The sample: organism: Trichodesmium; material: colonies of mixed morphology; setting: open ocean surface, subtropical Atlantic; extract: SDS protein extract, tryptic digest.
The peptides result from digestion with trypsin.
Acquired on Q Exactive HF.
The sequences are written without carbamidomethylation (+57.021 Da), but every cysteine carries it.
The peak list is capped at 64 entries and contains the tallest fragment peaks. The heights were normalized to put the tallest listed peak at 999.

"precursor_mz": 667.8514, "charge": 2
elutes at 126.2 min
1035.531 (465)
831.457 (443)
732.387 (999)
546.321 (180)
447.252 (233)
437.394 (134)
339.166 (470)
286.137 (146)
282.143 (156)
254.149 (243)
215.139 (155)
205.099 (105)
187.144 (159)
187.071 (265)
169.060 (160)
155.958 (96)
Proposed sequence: EGIGFVGEVSNVK, secure
PTMs: none
Precursor mass error: +0.3 ppm
Explained peaks:
| m/z | ion |
|---|---|
| 169.06 | b2-H2O |
| 187.07 | b2 |
| 282.14 | b3-H2O |
| 286.14 | int. VGE |
| 339.17 | b4-H2O |
| 447.25 | y4 |
| 546.32 | y5 |
| 732.39 | y7 |
| 831.46 | y8 |
| 1035.53 | y10 |